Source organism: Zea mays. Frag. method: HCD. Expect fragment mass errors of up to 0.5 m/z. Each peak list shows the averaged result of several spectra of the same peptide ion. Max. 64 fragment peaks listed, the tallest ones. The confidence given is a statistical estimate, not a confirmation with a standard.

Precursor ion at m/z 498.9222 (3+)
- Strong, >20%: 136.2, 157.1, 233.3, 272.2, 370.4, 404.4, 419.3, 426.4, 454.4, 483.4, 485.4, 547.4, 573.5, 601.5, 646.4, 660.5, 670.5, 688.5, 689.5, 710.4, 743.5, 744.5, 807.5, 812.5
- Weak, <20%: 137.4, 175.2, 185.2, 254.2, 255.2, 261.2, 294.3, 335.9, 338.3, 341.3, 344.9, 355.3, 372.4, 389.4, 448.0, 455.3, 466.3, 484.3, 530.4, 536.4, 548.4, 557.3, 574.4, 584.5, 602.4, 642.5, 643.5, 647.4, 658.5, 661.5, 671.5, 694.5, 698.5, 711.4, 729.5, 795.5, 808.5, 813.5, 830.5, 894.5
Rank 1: RPSLFSPYQM[+15.9949]PR, high
Calculated mass: 1493.7449 Da | Share of listed intensity explained: 47% | Order not shown by the fragments: R1-P2
Peak assignments:
688.5 → b6
601.5 → b5
547.4 → y4
454.4 → b4
710.4 → y5
807.5 → y6
157.1 → y1-H2O
404.4 → y6 2+
272.2 → y2
136.2 → Y immonium
419.3 → y3
689.5 → b6 isotope
175.2 → y1
255.2 → y2-NH3
602.4 → b5 isotope
808.5 → y6 isotope
341.3 → b3
548.4 → y4 isotope
711.4 → y5 isotope
455.3 → b4 isotope
584.5 → b5-NH3
344.9 → b6 2+
335.9 → b6-H2O 2+
254.2 → b2
448.0 → y7 2+
894.5 → y7